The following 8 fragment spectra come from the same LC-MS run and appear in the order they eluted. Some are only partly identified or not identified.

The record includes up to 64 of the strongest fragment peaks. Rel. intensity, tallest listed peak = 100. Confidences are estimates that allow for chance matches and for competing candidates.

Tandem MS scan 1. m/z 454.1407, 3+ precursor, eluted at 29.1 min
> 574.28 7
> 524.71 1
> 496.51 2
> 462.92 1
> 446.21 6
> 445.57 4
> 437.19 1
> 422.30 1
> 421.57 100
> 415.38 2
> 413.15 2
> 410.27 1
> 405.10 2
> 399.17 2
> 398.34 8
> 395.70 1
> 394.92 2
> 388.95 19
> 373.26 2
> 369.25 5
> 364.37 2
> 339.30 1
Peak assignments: -
Top hit: unidentified

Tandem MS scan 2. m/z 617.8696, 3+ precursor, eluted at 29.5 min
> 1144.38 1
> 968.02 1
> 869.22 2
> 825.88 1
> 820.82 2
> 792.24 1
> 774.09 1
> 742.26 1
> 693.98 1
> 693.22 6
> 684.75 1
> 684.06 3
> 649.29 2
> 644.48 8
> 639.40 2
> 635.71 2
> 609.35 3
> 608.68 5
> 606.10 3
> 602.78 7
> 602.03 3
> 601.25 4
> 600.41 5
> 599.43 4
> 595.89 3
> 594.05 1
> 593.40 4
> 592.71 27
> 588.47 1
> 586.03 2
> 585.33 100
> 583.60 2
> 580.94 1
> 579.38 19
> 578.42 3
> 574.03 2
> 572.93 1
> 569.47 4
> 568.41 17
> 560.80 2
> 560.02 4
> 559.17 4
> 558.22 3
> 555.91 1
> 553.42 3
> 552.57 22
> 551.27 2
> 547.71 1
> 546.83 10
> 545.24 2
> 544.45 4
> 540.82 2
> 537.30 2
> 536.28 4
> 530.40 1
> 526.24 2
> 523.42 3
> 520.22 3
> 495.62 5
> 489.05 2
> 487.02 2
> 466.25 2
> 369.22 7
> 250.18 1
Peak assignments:
585.33,prec-H3PO4+++
369.22,y3
693.22,b12-H3PO4++
495.62,b9-H3PO4++
536.28,y4
558.22,y9-H3PO4++
551.27,y5-H3PO4
649.29,y5
537.30,y4 13C
Top hit: NSGHQDS(ph)DS(ph)DLS(ph)PPR, 85%; else NS(ph)GHQDSDS(ph)DLS(ph)PPR, 10%
Too few site-determining ions to place the modification firmly.
Modified residues: phosphorylation on S7, phosphorylation on S9 and phosphorylation on S12; Chemical formula: C63H101N22O37P3; Bonds covered: 3 of 14

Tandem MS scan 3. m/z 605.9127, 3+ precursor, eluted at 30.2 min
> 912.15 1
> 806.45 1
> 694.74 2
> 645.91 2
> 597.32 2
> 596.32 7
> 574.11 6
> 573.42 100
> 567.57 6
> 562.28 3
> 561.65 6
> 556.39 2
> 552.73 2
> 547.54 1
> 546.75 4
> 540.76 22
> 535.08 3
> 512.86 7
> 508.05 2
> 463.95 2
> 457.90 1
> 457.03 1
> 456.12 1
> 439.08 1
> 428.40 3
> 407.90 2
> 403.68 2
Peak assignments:
573.42,prec-H3PO4+++
596.32,y6
561.65,b9-H3PO4++
546.75,y10-H2O++
428.40,y4
597.32,y6 13C
645.91,b11-H3PO4++
Top hit: S(ph)QSRS(ph)HS(ph)PLPAPPSK, 20%; else S(ph)QS(ph)RSHS(ph)PLPAPPSK, 20%; else SQS(ph)RS(ph)HS(ph)PLPAPPSK, 15%; else another sequence or form, 45%
Too few site-determining ions to place the modification firmly.

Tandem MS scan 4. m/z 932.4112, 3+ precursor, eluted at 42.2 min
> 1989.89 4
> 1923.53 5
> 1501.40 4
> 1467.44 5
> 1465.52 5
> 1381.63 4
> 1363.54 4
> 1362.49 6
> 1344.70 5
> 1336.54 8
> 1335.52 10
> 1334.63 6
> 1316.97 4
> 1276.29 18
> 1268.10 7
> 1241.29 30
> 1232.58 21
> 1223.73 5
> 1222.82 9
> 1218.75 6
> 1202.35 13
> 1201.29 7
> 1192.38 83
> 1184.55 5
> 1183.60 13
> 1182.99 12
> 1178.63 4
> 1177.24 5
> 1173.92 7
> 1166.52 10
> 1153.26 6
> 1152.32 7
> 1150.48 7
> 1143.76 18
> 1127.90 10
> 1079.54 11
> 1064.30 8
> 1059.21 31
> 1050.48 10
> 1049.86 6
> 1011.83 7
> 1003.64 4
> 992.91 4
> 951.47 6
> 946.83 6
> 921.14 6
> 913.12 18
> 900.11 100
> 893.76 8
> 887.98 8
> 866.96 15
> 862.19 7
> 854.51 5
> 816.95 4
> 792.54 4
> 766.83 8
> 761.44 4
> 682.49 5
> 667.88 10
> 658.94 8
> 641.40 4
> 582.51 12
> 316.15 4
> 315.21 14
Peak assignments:
900.11,prec-H3PO4+++
1192.38,b22-H3PO4++
1241.29,b22++
1276.29,b24-H3PO4++
315.21,y3
582.51,y6
1079.54,b10
667.88,y12++
1166.52,b11
766.83,y14-H3PO4++
658.94,y12-H2O++
1150.48,y10
1334.63,y12
682.49,b13-H3PO4++
Top hit: KPPAPPS(ph)PVQSQS(ph)PSTNWS(ph)PAVPAK, 65%; else KPPAPPS(ph)PVQS(ph)QSPSTNWS(ph)PAVPAK, 10%; else KPPAPPSPVQS(ph)QS(ph)PSTNWS(ph)PAVPAK, 10%; else another sequence or form, 15%
Too few site-determining ions to place the modification firmly.

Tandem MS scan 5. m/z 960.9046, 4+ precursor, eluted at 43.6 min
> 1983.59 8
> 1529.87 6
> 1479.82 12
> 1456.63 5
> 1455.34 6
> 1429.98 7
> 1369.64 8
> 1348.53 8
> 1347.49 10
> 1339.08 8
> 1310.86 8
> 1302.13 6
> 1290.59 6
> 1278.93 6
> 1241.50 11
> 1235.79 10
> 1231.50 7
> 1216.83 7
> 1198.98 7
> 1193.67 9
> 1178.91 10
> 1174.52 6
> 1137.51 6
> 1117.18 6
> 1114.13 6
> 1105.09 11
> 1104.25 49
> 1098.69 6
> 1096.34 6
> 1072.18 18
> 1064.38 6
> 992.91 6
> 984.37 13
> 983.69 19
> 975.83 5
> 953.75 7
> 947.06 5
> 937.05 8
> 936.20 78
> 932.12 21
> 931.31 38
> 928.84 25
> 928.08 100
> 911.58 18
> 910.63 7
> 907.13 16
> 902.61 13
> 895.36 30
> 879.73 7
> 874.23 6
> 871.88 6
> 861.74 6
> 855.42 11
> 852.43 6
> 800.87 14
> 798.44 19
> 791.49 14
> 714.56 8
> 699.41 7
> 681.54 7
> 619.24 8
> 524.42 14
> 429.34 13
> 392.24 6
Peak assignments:
928.08,b16++
936.20,prec-H3PO4++++
983.69,b17-H2O++ or y16-H2O++
1072.18,y26+++ or y27-H3PO4+++
524.42,y9++
429.34,y4
1178.91,y19++
1235.79,y20++
1369.64,b12
879.73,y15-H3PO4++
392.24,y7++
1114.13,y18++
1456.63,a13
Top hit: QAISEPDEEQLEDEELQPC(cam)QN(deam)KT(ph)PS(ph)PPC(cam)PANK selected as M+1, 35%; else QAISEPDEEQLEDEELQPC(cam)QNKT(ph)PS(ph)PPC(cam)PANK selected as M+2, 10%; else QAISEPDEEQLEDEELQPC(cam)Q(deam)NKT(ph)PS(ph)PPC(cam)PANK selected as M+1, 10%; else Q(deam)AISEPDEEQLEDEELQPC(cam)QNKT(ph)PS(ph)PPC(cam)PANK selected as M+1, 5%; else another sequence or form, 40%
Deamidation and a 13C precursor both add about 1 Da.

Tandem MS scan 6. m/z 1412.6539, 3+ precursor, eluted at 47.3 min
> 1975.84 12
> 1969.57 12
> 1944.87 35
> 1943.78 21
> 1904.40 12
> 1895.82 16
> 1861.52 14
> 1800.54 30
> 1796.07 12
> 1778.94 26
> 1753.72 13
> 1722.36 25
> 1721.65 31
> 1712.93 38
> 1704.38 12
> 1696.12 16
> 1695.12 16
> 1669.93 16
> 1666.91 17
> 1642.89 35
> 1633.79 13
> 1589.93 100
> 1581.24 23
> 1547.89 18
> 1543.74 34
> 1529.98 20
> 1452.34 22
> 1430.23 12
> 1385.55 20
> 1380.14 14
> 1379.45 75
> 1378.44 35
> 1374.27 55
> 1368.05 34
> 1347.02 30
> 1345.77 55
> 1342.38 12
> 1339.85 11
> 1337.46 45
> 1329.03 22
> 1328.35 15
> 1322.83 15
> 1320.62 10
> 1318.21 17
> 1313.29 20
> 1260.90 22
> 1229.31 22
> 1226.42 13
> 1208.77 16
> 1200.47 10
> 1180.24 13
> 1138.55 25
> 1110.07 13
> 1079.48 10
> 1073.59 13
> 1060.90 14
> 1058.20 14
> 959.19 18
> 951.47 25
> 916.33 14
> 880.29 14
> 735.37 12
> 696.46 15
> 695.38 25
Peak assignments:
1589.93,b31-H3PO4++
1345.77,y38+++
1642.89,y31++
1944.87,b37++
1543.74,y14
1721.65,b33-H3PO4++
1778.94,b17
951.47,b9
695.38,y7
1329.03,y25++
1229.31,y23++
1529.98,y29++ or y30-H3PO4++
1313.29,y37+++ or y38-H3PO4+++
1385.55,y26++
1895.82,b37-H3PO4++ or y17-NH3
1633.79,y31-H2O++
1180.24,y23-H3PO4++
1226.42,b24++
1969.57,y37++
1342.38,y12
1079.48,b10
1200.47,y22++
Top hit: VTPLQSPIDKPSDSLSIGNGDNSQQISNSDT(ph)PS(ph)PPPGLSK selected as M+1, 35%; else VTPLQSPIDKPSDSLSIGNGDNSQQISNS(ph)DTPS(ph)PPPGLSK selected as M+1, 30%; else VTPLQSPIDKPSDSLSIGNGDNSQQIS(ph)NSDTPS(ph)PPPGLSK selected as M+1, 15%; else another sequence or form, 20%
Too few site-determining ions to place the modification firmly.

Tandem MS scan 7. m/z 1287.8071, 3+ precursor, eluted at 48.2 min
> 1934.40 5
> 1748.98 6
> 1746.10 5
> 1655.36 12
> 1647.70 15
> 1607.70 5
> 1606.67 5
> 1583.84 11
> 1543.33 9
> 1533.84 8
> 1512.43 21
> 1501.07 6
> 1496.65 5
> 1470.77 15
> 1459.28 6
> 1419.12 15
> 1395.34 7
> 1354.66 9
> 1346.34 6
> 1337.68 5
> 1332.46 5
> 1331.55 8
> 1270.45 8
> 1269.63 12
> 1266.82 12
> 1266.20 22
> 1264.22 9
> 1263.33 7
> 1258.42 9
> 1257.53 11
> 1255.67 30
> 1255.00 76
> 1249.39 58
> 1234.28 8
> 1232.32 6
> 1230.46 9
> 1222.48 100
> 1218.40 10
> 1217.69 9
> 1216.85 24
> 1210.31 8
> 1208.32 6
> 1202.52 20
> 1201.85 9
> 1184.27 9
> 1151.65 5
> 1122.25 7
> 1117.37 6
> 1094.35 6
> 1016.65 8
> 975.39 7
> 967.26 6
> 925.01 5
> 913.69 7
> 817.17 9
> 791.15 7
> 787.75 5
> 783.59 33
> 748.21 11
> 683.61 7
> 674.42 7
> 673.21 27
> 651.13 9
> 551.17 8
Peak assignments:
1255.00,prec-H3PO4+++
1249.39,y31+++
783.59,y14++
673.21,y6
1216.85,y22-H3PO4++ or y31-H3PO4+++
1266.20,y22++
1512.43,b12-NH3
1419.12,y25-H3PO4++
1655.36,y28++ or b14-H3PO4
748.21,y13++
1218.40,y11
1201.85,y21++
1354.66,y24-H3PO4++
1184.27,b19++
1016.65,y9
551.17,b4
913.69,y16++
683.61,y12++
1117.37,y20-H3PO4++
1748.98,y29++
1606.67,y28-H3PO4++
Top hit: NSYWQC(cam)SEC(cam)DQAGS(ph)S(ph)DMEAEM(ox)AMETLPDGTKR selected as M+1, 40%; else NSYWQC(cam)SEC(cam)DQAGS(ph)S(ph)DMEAEMAM(ox)ETLPDGTKR selected as M+1, 35%; else another sequence or form, 25%
Too few site-determining ions to place the modification firmly.

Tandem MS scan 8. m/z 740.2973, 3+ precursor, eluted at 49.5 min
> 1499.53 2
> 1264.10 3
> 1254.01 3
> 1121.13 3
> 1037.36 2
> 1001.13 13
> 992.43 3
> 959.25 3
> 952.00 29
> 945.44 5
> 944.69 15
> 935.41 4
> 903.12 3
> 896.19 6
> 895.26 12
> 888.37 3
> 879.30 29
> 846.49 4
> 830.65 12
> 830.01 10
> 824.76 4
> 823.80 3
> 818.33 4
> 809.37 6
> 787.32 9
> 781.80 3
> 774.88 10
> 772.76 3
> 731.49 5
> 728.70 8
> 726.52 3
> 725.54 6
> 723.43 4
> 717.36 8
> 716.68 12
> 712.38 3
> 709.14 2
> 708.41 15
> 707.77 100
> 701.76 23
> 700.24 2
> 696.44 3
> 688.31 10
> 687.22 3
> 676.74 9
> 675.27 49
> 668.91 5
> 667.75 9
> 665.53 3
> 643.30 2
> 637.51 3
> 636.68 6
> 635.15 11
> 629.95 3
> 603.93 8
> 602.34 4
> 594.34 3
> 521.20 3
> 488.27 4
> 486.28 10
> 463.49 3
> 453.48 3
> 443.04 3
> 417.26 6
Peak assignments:
707.77,prec-H3PO4+++
952.00,y18-H3PO4++
944.69,y17++ or b17++
1001.13,y18++
716.68,y13++
895.26,b17-H3PO4++ or y17-H3PO4++
635.15,y18-H3PO4+++
486.28,y5
787.32,b7
667.75,y13-H3PO4++ or y18+++
725.54,y14-H3PO4++
818.33,b15-H3PO4++
823.80,y15++
959.25,b18-H3PO4++
521.20,y10++
Top hit: FALLQVDS(ph)GS(ph)GSDS(ph)EPGKGK, 35%; else FALLQVDS(ph)GS(ph)GS(ph)DSEPGKGK, 35%; else FALLQVDS(ph)GSGS(ph)DS(ph)EPGKGK, 15%; else FALLQVDSGS(ph)GS(ph)DS(ph)EPGKGK, 5%
Too few site-determining ions to place the modification firmly.

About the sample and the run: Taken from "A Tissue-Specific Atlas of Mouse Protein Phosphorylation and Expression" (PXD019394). The material is from Mus musculus. Conditions of this sample: run type: fraction series; material: testis; extract: phosphopeptides, SCX-IMAC enrichment; fraction: 5. Proteolysis was carried out with trypsin. Run on LTQ Orbitrap, fragmented with CID. Fragment masses are of low resolution, good to about 0.5 m/z.